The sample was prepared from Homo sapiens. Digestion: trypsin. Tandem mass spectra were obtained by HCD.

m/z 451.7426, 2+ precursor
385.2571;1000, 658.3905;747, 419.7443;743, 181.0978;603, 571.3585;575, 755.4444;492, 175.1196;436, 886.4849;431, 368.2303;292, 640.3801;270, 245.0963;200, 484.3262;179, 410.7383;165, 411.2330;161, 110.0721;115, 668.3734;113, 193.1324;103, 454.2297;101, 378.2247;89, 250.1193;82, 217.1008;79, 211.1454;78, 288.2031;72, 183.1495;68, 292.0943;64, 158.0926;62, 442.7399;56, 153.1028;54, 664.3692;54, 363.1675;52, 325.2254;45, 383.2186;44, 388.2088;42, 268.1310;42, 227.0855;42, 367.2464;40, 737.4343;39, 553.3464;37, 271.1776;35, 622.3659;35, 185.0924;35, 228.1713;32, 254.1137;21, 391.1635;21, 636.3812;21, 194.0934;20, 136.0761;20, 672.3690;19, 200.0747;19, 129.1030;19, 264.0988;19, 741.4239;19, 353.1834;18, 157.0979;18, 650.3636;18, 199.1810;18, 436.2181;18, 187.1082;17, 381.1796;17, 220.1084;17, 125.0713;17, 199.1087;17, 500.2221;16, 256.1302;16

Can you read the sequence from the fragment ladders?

Neutral mass 901.471 Da (precursor m/z 451.7426, 2+).

y fragments, read from the C-terminus, starting with one water and one proton (19.018):
y1 175.1196: +156.1018 = R
y2 288.2031: +113.0835 = L/I
y3 385.2571: +97.0540 = P
y4 484.3262: +99.0691 = V
y5 571.3585: +87.0323 = S
y6 658.3905: +87.0320 = S
y7 755.4444: +97.0539 = P
Whole peptide (MH+) minus the last y ion: 147.03 = M(+15.99)

Sequence matched: M(+15.99)PSSVPLR (theoretical mass 901.469 Da). The masses do not tell L from I, so that choice is not read from the ladders.

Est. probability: 0.99
Marked peaks: internal PS-28 157.10; y1-17 158.09; y1 175.12; b2-64 181.10; internal PL-28 183.15; internal PS 185.09; internal SV 187.11; internal PL 211.15; a2 217.10; b2-18 227.09; b2 245.10; b3-64 268.13; y2-17 271.18; y2 288.20; y3-18 367.25; y3-17 368.23; y7^2 378.22; y3 385.26; parent-64^2 419.74; parent-18^2 442.74; b5-64 454.23; y4 484.33; b5-18 500.22; y5-18 553.35; y5 571.36; y6-18 640.38; y6 658.39; b7-64 664.37; y7-18 737.43; y7 755.44